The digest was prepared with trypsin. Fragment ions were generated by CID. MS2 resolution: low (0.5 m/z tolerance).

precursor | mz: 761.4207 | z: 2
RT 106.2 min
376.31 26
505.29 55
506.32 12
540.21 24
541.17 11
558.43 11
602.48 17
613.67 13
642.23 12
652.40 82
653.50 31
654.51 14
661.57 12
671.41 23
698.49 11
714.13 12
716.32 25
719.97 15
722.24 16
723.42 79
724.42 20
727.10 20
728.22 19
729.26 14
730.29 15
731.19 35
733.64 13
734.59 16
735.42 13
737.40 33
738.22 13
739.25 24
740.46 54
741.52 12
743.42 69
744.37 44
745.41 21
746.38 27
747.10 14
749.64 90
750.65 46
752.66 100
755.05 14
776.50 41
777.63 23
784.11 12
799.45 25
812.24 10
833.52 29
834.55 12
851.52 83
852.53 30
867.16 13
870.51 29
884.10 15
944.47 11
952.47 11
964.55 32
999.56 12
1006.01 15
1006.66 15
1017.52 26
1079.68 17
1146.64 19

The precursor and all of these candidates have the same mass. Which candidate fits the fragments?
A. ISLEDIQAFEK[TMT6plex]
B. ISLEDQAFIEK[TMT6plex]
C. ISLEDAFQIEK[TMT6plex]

Pick A, ISLEDIQAFEK[TMT6plex].

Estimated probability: 99%
Annotated peaks: y1+ 376.31, y2+ 505.29, y2+ M+1 506.32, b5-H2O+ or y7++ 540.21, b5+ 558.43, y3+ 652.40, y3+ M+1 653.50, y9++ 661.57, b6+ 671.41, y4+ 723.42, y4+ M+1 724.42, p-H2O++ 752.66, b7+ 799.45, y5-H2O+ 833.52, y5-H2O+ M+1 834.55, y5+ 851.52, y5+ M+1 852.53, b8+ 870.51, y6+ 964.55, b9-H2O+ 999.56, b9+ 1017.52, y7+ 1079.68, b10+ 1146.64